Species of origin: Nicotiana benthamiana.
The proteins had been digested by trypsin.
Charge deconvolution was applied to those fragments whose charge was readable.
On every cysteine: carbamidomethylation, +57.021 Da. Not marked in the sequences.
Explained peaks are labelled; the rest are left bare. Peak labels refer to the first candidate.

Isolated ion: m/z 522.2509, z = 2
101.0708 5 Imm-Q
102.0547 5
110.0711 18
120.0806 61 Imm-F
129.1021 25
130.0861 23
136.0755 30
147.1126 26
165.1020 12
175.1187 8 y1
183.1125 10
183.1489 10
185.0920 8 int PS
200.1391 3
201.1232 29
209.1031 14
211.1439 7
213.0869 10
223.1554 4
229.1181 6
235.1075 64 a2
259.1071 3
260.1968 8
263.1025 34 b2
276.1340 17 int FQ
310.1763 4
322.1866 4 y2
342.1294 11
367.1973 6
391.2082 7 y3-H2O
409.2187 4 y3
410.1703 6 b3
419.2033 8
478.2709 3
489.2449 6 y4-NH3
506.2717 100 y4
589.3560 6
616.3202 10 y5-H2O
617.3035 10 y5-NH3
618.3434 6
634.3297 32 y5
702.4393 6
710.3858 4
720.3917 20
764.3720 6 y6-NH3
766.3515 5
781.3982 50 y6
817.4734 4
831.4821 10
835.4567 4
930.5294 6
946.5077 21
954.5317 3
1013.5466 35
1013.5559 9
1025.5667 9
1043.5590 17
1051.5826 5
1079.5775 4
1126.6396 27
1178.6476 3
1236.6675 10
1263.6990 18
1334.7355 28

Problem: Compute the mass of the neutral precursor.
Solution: Subtract 1.00728 from the m/z and multiply the result by 2: 1042.487 Da.

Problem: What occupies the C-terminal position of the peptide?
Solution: The residue is arginine (R).

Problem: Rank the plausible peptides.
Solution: DFFQPSFR 99%

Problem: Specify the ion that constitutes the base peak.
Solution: The peak at m/z 506.2717 is the ion y4, which here means the last 4 residues (PSFR), charge 1+.

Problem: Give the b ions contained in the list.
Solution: b2 and b3.

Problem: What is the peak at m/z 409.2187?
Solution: The ion at m/z 409.2187 is y3, corresponding to the last 3 residues (SFR), charge 1+.